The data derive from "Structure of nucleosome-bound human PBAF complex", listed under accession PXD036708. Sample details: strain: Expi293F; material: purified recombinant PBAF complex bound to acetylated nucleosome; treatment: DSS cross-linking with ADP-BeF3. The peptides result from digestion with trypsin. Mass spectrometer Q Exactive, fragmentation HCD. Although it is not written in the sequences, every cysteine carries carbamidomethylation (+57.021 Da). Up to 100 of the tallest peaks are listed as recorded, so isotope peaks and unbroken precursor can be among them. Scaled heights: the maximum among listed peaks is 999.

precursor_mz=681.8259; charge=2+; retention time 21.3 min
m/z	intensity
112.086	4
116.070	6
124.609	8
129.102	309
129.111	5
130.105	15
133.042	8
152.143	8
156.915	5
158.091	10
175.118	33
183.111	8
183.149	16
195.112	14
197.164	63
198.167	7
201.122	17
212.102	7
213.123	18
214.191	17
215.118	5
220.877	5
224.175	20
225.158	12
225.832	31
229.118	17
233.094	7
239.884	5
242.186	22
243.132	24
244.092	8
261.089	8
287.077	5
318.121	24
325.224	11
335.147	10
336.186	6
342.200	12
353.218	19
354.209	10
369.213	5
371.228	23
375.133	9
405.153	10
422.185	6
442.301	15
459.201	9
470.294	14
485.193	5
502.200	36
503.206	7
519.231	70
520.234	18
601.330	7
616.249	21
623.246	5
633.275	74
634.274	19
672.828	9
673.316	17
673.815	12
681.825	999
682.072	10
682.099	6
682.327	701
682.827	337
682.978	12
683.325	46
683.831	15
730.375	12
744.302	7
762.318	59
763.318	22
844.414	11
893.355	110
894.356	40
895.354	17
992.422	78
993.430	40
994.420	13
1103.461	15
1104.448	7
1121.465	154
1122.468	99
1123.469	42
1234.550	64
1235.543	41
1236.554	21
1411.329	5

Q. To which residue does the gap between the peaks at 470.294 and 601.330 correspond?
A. The match is methionine (M): gap 131.036, residue mass 131.040.

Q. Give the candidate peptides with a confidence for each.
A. KIEVMENPSCR, 0.99

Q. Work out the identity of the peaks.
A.
175.118: y1 +R
335.147: y2 +C
422.185: y3 +S
519.231: y4 +P
633.275: y5 +N
762.318: y6 +E
893.355: y7 +M
992.422: y8 +V
1121.465: y9 +E
1234.550: y10 +I
242.186: b2 +KI
371.228: b3 +E
470.294: b4 +V
601.330: b5 +M
730.375: b6 +E
844.414: b7 +N
158.091: y1-NH3
318.121: y2-NH3
405.153: y3-NH3
502.200: y4-NH3
616.249: y5-NH3
744.302: y6-H2O
1103.461: y9-H2O
1104.448: y9-NH3
224.175: b2-H2O
225.158: b2-NH3
353.218: b3-H2O
214.191: a2
442.301: a4
672.828: p-H2O(2+)
673.316: p-NH3(2+)
681.825: p(2+)
201.122: EV-CO internal
212.102: NP internal
229.118: EV internal
233.094: ME-CO internal
243.132: IE internal
244.092: EN internal
261.089: ME internal
342.200: IEV internal
375.133: MEN internal
112.086: R-NH3 immonium
129.111: R immonium
133.042: C(cam) immonium
503.206: y4-NH3+i
520.234: y4+i
634.274: y5+i
673.815: p-NH3(2+)+i
682.327: p(2+)+i
682.827: p(2+)+2i
683.325: p(2+)+3i
763.318: y6+i
894.356: y7+i
895.354: y7+2i
993.430: y8+i
1122.468: y9+i
1123.469: y9+2i
1235.543: y10+i
1236.554: y10+2i

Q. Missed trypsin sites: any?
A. Yes, 1; the enzyme did not cut after K1.

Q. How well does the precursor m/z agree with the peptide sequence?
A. Computed m/z 681.8289, giving -4.3 ppm error.